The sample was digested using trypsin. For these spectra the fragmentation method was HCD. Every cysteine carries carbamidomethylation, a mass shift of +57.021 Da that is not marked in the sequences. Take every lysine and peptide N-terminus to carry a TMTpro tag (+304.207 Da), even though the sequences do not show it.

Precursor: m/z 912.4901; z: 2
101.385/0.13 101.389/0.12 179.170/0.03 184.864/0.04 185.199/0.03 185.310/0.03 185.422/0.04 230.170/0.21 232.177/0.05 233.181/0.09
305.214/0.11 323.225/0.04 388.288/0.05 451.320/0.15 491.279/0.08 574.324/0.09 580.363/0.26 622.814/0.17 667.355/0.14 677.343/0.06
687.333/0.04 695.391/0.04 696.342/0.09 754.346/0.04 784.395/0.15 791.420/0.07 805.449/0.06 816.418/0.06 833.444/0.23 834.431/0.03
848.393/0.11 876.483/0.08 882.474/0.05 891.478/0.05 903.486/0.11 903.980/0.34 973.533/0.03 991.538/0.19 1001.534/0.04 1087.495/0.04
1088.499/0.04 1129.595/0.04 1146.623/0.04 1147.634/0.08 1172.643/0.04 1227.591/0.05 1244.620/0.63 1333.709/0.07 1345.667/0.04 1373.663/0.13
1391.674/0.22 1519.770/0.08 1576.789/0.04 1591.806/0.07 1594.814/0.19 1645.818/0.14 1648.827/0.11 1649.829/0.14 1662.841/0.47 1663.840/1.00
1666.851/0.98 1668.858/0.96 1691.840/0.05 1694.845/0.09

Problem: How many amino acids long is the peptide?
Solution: Peptide length = 11 residues.

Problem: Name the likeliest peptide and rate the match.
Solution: GEGERPAQN(+0.98)EK (prob. 0.99)

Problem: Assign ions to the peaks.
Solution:
305.214 → tag ion
451.320 → y1
491.279 → b2
574.324 → y7++
580.363 → y2
622.814 → b9++
667.355 → y9++
677.343 → b4
687.333 → b10++
695.391 → y3
805.449 → a5
816.418 → b5-NH3
833.444 → b5
876.483 → y5-H2O
903.486 → parent-H2O++
903.980 → parent-NH3++
973.533 → y6-H2O
991.538 → y6
1001.534 → b7
1129.595 → b8
1147.634 → y7
1227.591 → b9-NH3
1244.620 → b9
1333.709 → y9
1345.667 → a10
1373.663 → b10

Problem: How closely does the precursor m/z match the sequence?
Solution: The expected m/z is 912.4908, making the error -0.8 ppm.

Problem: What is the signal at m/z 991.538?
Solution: m/z 991.538 represents y6, namely the last 6 residues (PAQNEK), charge 1+.

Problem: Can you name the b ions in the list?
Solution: b2, b4, b5, b7, b8, b9 and b10.